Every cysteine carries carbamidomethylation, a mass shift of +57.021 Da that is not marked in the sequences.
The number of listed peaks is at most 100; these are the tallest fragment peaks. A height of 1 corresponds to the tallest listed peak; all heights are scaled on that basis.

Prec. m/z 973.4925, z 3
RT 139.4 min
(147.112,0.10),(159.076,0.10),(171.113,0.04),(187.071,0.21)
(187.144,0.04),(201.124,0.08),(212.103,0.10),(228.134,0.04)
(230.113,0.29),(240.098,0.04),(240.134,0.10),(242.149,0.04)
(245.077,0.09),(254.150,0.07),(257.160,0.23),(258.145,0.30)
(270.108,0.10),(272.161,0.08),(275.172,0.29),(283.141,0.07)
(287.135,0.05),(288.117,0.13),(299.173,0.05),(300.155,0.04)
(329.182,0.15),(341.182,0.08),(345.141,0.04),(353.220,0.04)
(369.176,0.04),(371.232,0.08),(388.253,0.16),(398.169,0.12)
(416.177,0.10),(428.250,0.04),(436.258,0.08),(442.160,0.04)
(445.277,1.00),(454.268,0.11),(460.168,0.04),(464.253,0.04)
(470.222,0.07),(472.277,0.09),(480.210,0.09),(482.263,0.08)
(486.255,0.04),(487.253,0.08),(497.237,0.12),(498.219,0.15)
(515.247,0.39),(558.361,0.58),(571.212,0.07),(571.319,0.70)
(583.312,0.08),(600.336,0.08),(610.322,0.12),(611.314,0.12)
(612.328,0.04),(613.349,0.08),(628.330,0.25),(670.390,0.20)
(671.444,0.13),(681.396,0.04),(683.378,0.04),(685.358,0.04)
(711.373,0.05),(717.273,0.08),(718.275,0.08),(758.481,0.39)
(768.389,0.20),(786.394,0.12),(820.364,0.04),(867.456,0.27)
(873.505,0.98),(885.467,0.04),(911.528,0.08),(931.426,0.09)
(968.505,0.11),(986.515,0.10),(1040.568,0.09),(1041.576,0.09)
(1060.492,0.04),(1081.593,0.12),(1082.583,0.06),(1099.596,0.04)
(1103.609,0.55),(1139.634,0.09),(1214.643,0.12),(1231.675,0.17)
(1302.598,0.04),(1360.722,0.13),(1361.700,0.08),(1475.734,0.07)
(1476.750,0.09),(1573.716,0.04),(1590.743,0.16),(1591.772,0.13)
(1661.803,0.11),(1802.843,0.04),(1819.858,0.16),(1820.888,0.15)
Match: GETQVLGTVTLGTADDEQMVDSLLGLQK - 99%
Mods: none | Molecular formula: C123H208N32O47S | Calculated monoisotopic mass: 2917.4590 Da | Mass error: -1.2 ppm | Protein match: Polyribonucleotide nucleotidyltransferase (pnp, Q6MMS2)
Fragment annotation:
147.112	y1
159.076	a2
171.113	int. LG
187.071	b2
201.124	int. TV
212.103	int. TQ-H2O
228.134	int. QV
230.113	int. TQ
242.149	int. LQ
245.077	int. DE
254.150	int. LGT-H2O
257.160	y2-H2O
258.145	y2-NH3
270.108	b3-H2O
272.161	int. LGT
275.172	y2
288.117	b3
299.173	int. GLQ
329.182	int. TQV
345.141	int. GTAD
371.232	y3-NH3
388.253	y3
398.169	b4-H2O
416.177	b4
428.250	y4-NH3
445.277	y4
487.253	a5
497.237	b5-H2O
498.219	b5-NH3
515.247	b5
558.361	y5
600.336	a6
610.322	b6-H2O
628.330	b6
671.444	y6
685.358	b7
758.481	y7
768.389	b8-H2O
786.394	b8
867.456	b9-H2O
873.505	y8
885.467	b9
968.505	b10-H2O
986.515	b10
1081.593	b11-H2O
1082.583	b11-NH3
1099.596	b11
1103.609	y10
1214.643	y11-NH3
1231.675	y11
1360.722	y12
1475.734	y13
1476.750	y13 iso1
1573.716	y14-NH3
1590.743	y14
1661.803	y15
1802.843	y17-NH3
1819.858	y17

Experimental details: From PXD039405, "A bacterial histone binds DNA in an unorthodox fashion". Conditions of this sample: organism: Bdellovibrio bacteriovorus; material: cells; extract: whole cell extract; method: Q Exactive, HCD, 120 min gradient. Proteolytic enzyme: trypsin. Ions fragmented via HCD.